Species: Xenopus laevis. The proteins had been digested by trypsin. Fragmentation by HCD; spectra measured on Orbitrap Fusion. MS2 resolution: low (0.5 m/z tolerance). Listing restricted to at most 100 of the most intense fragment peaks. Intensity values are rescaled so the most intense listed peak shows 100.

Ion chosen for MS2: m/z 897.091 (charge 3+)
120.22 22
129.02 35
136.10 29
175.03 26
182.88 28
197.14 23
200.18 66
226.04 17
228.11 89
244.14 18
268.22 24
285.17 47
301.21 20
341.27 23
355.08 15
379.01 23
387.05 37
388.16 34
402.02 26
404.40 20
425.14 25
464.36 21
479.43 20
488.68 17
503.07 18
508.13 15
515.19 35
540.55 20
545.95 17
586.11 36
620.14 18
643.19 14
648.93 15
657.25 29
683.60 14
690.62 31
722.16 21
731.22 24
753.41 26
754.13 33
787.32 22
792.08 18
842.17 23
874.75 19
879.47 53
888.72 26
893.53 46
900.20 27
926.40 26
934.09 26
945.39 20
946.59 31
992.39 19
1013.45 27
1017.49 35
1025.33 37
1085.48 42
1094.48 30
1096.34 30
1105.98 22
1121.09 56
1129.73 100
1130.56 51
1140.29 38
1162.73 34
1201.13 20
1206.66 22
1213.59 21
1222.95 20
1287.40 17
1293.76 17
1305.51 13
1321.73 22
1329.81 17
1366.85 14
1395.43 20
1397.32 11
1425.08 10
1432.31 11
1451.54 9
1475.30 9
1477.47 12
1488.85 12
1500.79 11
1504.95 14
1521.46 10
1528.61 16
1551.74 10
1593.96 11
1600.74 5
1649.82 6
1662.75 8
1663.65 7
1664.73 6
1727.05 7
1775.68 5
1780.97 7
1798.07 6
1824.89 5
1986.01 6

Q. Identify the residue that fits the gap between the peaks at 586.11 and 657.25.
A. The match is alanine (A): gap 71.14, residue mass 71.04.

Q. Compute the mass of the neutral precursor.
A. The calculation (m/z − 1.00728) × 3 returns 2688.251 Da.

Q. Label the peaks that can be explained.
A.
| m/z | ion |
|---|---|
| 175.03 | y1 |
| 387.05 | y3 |
| 515.19 | y4 |
| 1213.59 | y9 |
| 1662.75 | y13 |
| 1775.68 | y14 |
| 888.72 | y14^2+ |
| 1129.73 | y19^2+ |
| 753.41 | y19^3+ |
| 228.11 | b2 |
| 285.17 | b3 |
| 586.11 | b6 |
| 657.25 | b7 |
| 879.47 | y14-18^2+ |
| 1013.45 | b18-18^2+ |
| 200.18 | a2 |
| 120.22 | F immonium |
| 136.10 | Y immonium |
| 1663.65 | y13 M+1 |

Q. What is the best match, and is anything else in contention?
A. NLGFPGAQELGNMFEFYQMKPDR [very strong, 99%]

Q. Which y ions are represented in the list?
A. y1, y3, y4, y9, y13, y14 and y19.

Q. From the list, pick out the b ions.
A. b2, b3, b6 and b7.

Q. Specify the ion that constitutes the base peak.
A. For m/z 1129.73, the assignment is y19^2+: the last 19 residues (PGAQELGNMFEFYQMKPDR), charge 2+.